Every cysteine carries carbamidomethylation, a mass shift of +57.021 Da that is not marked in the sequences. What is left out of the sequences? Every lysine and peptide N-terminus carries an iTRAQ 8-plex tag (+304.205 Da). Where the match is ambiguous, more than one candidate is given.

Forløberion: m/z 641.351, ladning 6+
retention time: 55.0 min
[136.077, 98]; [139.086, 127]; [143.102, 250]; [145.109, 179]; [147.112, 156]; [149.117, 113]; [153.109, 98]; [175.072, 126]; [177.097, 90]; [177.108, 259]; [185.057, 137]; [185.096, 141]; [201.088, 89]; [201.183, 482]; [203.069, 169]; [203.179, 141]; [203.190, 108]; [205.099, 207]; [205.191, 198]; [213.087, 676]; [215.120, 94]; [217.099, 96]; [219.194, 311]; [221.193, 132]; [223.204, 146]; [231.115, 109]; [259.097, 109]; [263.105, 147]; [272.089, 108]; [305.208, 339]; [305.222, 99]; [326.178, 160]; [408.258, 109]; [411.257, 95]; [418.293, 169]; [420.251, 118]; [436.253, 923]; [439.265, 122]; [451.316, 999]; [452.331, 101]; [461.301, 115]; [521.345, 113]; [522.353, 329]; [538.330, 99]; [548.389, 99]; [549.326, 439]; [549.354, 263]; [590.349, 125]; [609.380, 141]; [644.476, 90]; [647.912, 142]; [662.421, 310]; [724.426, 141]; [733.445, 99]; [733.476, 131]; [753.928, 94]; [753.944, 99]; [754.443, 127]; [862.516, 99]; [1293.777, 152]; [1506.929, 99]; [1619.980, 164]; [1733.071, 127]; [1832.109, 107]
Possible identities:
- MILAEKPDLIVFTGDNIFGFDSSDSAK 0.99
Mods: only the fixed ones
Elemental formula: C153[13C]21H276N39[15N]3O52S
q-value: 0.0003
Taxon: Arachis hypogaea
Order not shown by the fragments: P7-D8, F12-S23
What each peak is:
[136.077, 98] [n/a]; [139.086, 127] [n/a]; [143.102, 250] [n/a]; [145.109, 179] [n/a]; [147.112, 156] [n/a]; [149.117, 113] [n/a]; [153.109, 98] [n/a]; [175.072, 126] [n/a]; [177.097, 90] [n/a]; [177.108, 259] [n/a]; [185.057, 137] [n/a]; [185.096, 141] [n/a]; [201.088, 89] [n/a]; [201.183, 482] [n/a]; [203.069, 169] [n/a]; [203.179, 141] [n/a]; [203.190, 108] [n/a]; [205.099, 207] [n/a]; [205.191, 198] [n/a]; [213.087, 676] [n/a]; [215.120, 94] [n/a]; [217.099, 96] [n/a]; [219.194, 311] [n/a]; [221.193, 132] [n/a]; [223.204, 146] [n/a]; [231.115, 109] [n/a]; [259.097, 109] [n/a]; [263.105, 147] [n/a]; [272.089, 108] [n/a]; [305.208, 339] [n/a]; [305.222, 99] [n/a]; [326.178, 160] [n/a]; [408.258, 109] [a1]; [411.257, 95] [n/a]; [418.293, 169] [n/a]; [420.251, 118] [n/a]; [436.253, 923] [b1]; [439.265, 122] [n/a]; [451.316, 999] [y1]; [452.331, 101] [n/a]; [461.301, 115] [n/a]; [521.345, 113] [a2]; [522.353, 329] [y2]; [538.330, 99] [n/a]; [548.389, 99] [n/a]; [549.326, 439] [n/a]; [549.354, 263] [n/a]; [590.349, 125] [n/a]; [609.380, 141] [y3]; [644.476, 90] [n/a]; [647.912, 142] [b6^2]; [662.421, 310] [b3]; [724.426, 141] [y4]; [733.445, 99] [b4]; [733.476, 131] [n/a]; [753.928, 94] [n/a]; [753.944, 99] [b8^2]; [754.443, 127] [b8^2 13C]; [862.516, 99] [b5]; [1293.777, 152] [n/a]; [1506.929, 99] [n/a]; [1619.980, 164] [b9]; [1733.071, 127] [b10]; [1832.109, 107] [b11]

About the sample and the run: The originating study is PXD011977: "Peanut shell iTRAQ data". The sample originates from Arachis hypogaea. Peptides were produced with trypsin as the protease. Data were collected on TripleTOF 5600.